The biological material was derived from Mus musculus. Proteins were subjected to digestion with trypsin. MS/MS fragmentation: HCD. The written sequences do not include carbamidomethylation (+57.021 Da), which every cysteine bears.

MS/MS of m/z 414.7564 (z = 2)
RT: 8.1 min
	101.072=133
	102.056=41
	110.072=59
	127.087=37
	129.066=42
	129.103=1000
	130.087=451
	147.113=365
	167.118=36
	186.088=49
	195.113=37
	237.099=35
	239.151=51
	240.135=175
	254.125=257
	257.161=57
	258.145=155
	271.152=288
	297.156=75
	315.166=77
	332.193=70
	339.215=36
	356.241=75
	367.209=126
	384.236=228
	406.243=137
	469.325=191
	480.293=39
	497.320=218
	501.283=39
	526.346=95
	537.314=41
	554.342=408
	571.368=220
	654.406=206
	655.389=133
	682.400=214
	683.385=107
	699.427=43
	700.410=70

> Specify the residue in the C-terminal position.
K (lysine).

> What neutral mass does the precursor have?
827.498 Da. Working: subtract the proton mass 1.00728 from the m/z, then multiply by 2.

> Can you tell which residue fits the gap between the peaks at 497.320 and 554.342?
The peaks are 57.022 apart, matching glycine (G) with residue mass 57.021.

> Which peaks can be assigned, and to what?
101.072: immonium Q, 129.103: y1-H2O, 130.087: y1-NH3, 147.113: y1, 186.088: int(GQ), 254.125: b2-NH3, 257.161: y2-H2O, 258.145: y2-NH3, 271.152: b2, 315.166: y3-NH3, 332.193: y3, 356.241: a3, 367.209: b3-NH3, 384.236: b3, 406.243: precursor-NH3++, 469.325: a4, 480.293: b4-NH3, 497.320: b4, 526.346: a5, 537.314: b5-NH3, 554.342: b5, 654.406: a6, 682.400: b6

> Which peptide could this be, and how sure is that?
{"NRLLGQK": "99%"}

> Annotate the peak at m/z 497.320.
The ion b4 gives the peak at m/z 497.320; it corresponds to the first 4 residues (NRLL), charge 1+.

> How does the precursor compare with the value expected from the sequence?
Compared with the calculated m/z (414.7561), the error amounts to +0.6 ppm.